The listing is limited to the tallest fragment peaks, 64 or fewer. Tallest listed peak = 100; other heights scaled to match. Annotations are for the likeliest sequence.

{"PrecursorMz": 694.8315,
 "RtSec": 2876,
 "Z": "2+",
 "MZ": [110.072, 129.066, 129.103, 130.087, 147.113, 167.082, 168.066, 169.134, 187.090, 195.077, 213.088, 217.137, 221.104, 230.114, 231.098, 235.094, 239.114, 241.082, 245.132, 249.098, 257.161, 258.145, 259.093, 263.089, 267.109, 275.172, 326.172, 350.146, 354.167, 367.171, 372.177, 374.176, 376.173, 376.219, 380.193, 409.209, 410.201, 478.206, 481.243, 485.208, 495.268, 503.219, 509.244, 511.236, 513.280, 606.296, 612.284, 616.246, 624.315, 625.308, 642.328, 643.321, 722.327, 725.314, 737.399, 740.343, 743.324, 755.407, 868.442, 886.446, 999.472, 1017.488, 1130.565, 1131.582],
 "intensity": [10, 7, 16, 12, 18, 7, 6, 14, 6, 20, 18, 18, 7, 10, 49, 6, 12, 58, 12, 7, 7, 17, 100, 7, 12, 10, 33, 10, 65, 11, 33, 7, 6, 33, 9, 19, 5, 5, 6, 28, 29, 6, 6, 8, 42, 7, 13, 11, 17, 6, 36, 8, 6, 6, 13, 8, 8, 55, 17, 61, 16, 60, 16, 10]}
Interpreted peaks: 110.07 is immonium H, 129.10 is y1-H2O+, 130.09 is y1-NH3+, 147.11 is y1+, 217.14 is internal-IM-CO, 221.10 is internal-HT-H2O, 230.11 is internal-TQ, 231.10 is a2+, 235.09 is internal-MM-CO, 239.11 is internal-HT, 241.08 is b2-H2O+, 245.13 is internal-IM, 249.10 is internal-EH-H2O, 257.16 is y2-H2O+, 258.15 is y2-NH3+, 259.09 is b2+, 263.09 is internal-MM, 267.11 is internal-EH, 275.17 is y2+, 354.17 is b3-H2O+, 367.17 is internal-HTQ, 372.18 is b3+, 374.18 is internal-Q[+0.9840]IM, 376.17 is internal-IMM, 376.22 is y3+, 380.19 is internal-LEH, 481.24 is internal-LEHT, 485.21 is b4-H2O+, 495.27 is y4-H2O+, 503.22 is b4+, 509.24 is y8++, 511.24 is internal-MLEH, 513.28 is y4+, 616.25 is b5-H2O+, 624.32 is y5-H2O+, 642.33 is y5+, 737.40 is y6-H2O+, 755.41 is y6+, 868.44 is y7-H2O+, 886.45 is y7+, 999.47 is y8-H2O+, 1017.49 is y8+, 1130.57 is y9+
Top candidate: EQ[+0.9840]IMMLEHTQK (near certain)
Modified residues: deamidation on Q2
Theoretical neutral mass: 1387.6476 Da
Intensity explained: 81%
Cleavages seen: 9 of 10
Species: Homo sapiens
Neutral mass: 1387.648 Da
Residues whose order the peaks leave open: E1-Q2

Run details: The biological material was derived from Homo sapiens. Proteins were proteolysed with trypsin. Precursors were fragmented using HCD.